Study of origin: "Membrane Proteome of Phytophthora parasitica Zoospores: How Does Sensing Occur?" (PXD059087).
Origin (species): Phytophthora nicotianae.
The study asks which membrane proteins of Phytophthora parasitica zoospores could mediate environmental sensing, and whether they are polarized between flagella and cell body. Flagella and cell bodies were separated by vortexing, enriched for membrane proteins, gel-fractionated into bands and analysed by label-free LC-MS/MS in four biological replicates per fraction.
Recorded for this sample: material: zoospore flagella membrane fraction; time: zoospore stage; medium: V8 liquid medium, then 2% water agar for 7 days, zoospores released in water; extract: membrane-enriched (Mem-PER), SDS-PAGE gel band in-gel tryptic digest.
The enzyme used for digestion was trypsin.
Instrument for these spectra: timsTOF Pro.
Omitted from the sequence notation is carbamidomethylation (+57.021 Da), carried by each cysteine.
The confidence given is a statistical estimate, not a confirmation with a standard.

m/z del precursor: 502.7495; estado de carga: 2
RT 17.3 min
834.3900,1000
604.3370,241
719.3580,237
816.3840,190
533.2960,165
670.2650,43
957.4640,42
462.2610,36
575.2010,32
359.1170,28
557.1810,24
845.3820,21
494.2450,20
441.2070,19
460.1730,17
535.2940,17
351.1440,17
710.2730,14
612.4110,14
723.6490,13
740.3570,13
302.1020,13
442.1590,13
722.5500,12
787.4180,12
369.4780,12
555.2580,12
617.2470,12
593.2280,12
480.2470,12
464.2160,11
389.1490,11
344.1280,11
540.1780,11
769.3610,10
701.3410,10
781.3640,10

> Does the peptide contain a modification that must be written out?
No, there is none to report.

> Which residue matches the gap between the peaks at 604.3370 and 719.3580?
A difference of 115.0210 is observed; it matches aspartate (D), residue mass 115.0269.

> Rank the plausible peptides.
GLDDAADSLK (prob. 99%)

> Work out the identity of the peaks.
462.2610 -> y4, 533.2960 -> y5, 604.3370 -> y6, 719.3580 -> y7, 834.3900 -> y8, 701.3410 -> y7-H2O, 816.3840 -> y8-H2O, 494.2450 -> precursor-NH3^2, 302.1020 -> internal DDA

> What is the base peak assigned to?
m/z 834.3900 is labelled y8, which refers to the last 8 residues (DDAADSLK), charge 1+.

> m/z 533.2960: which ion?
Ion: y5. m/z: 533.2960. Corresponds to the last 5 residues (ADSLK), charge 1+.